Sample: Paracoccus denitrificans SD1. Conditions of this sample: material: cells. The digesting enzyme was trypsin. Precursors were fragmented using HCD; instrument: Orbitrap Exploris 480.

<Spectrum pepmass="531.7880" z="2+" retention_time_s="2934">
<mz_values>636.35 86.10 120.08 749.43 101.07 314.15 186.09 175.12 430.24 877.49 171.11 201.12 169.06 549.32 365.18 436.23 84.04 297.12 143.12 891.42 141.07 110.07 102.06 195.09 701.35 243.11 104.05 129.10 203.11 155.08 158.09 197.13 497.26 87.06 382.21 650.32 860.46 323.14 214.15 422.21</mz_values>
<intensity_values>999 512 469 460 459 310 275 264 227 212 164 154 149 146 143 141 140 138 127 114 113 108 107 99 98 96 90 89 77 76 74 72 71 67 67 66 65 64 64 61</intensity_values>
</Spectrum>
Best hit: ANQISLNFR
Certainty: very strong
Molecular formula: C46H75N15O14
Calculated monoisotopic mass: 1061.5618 Da
Error: -0.3 ppm
Share of listed intensity explained: 74%
Cleavages seen: 6 of 8
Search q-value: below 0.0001
Protein's organism: Paracoccus denitrificans
Fragment ions:
* 175.12 = y1
* 436.23 = y3
* 549.32 = y4
* 636.35 = y5
* 749.43 = y6
* 877.49 = y7
* 186.09 = b2
* 314.15 = b3
* 860.46 = y7-NH3
* 430.24 = y7-H2O^2
* 169.06 = b2-NH3
* 297.12 = b3-NH3
* 158.09 = a2
* 201.12 = internal IS
* 243.11 = internal NQ
* 84.04 = immonium Q-NH3
* 86.10 = immonium L/I
* 87.06 = immonium N
* 101.07 = immonium Q
* 120.08 = immonium F